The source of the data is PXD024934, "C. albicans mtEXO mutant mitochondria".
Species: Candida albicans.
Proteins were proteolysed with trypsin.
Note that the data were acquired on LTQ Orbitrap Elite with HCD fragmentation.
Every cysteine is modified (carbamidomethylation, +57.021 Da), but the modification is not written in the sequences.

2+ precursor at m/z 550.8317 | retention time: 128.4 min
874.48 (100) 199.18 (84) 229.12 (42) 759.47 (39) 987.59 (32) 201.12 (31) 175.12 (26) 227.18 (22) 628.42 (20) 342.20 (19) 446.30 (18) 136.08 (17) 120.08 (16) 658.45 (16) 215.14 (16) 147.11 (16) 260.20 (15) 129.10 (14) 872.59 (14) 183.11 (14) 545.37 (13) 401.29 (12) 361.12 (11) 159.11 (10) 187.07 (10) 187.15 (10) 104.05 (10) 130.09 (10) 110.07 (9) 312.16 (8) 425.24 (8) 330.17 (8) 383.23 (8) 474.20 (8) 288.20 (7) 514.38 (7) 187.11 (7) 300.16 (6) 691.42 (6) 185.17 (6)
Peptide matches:
1. LLDMNILLR (confidence 99%)
Molecular formula: C49H89N13O13S
Calculated mass: 1099.6424 Da
Matched intensity: 43%
Protein: Heat shock protein 78, mitochondrial (HSP78, Q96UX5)
Residues: 488-496
Organism: Candida albicans
Order taken from the database: N5-I6
Peak assignments: Imm-M at 104.05, y1 at 175.12, a2 at 199.18, b2 at 227.18, y2 at 288.20, b3 at 342.20, internal DMN at 361.12, y3 at 401.29, internal LDMN at 474.20, y5 at 628.42, y7 at 874.48
Probably co-isolated: IDLTLVSVLK, charge 2, m/z 550.85; its peaks: y1 at 147.11, b2 at 229.12, y2 at 260.20, y4 at 446.30, y5 at 545.37, y6 at 658.45, y8 at 872.59